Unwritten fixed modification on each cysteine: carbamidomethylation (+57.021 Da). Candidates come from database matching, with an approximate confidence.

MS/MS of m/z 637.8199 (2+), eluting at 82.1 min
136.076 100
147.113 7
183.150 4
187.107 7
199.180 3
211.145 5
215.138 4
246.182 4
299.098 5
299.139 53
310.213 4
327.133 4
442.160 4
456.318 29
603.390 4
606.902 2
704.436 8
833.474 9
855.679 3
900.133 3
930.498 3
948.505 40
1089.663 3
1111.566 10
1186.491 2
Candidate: YYDETFPLVK (confident)
Modified residues: none | Elemental formula: C62H87N11O18 | Precursor error: +1.7 ppm | Share of listed intensity explained: 90% | Bond coverage: 8 of 9 | Taxon: Ramazzottius varieornatus | Observed mass: 1273.625 Da | Order not shown by the fragments: P7-L8
Fragment matches:
Y immonium 136.076
a2 299.139
y8 948.505
y4 456.318
y9 1111.566
y7 833.474
y6 704.436
y1 147.113
PL internal 211.145
b3 442.160
b2 327.133
y5 603.390
y2 246.182
PLV internal 310.213
PL-CO internal 183.150
y8-H2O 930.498

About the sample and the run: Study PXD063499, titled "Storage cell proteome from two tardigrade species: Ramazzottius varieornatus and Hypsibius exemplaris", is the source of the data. Species in the dataset: Ramazzottius varieornatus and Hypsibius exemplaris. Sample conditions: material: storage cells; treatment: starved 48 h. Digestion of the proteins employed trypsin. Fragmentation by HCD; spectra measured on Orbitrap Exploris 480.